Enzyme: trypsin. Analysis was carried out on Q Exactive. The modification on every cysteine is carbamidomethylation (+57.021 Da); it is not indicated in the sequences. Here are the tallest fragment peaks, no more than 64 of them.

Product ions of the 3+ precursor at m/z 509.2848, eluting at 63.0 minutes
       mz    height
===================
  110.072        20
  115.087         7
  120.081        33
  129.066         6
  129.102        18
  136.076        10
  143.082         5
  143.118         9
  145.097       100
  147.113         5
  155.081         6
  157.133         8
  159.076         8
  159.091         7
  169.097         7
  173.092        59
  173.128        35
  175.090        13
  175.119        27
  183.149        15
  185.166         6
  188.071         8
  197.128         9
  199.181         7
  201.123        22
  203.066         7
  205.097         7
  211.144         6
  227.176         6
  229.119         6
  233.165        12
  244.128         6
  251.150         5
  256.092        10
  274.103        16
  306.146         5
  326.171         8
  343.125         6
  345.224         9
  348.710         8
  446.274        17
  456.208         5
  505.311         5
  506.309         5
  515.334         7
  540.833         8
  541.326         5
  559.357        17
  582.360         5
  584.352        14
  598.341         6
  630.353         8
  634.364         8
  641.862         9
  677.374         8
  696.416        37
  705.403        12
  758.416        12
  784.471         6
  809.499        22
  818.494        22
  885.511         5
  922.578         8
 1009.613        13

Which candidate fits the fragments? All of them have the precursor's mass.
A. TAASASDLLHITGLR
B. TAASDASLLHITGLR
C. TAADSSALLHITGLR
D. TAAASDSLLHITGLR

TAASDASLLHITGLR, choice B.

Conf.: 99%
Labelled peaks: y1+ (175.119), y3+ (345.224), y4+ (446.274), y5+ (559.357), y6+ (696.416), y6++ (348.710), y7+ (809.499), y8+ (922.578), y9+ (1009.613), y9++ (505.311), y10++ (540.833), y11++ (598.341), y12++ (641.862), y13++ (677.374), b2+ (173.092), b3+ (244.128), b2-H2O+ (155.081), a2+ (145.097), int AA-CO (115.087), int AA (143.082), int AS (159.076), int SL-CO (173.128), int LL-CO (199.181), int SL (201.123), int SD (203.066), int LL (227.176), int LH (251.150), int ASD-H2O (256.092), int ASD (274.103), H immonium (110.072)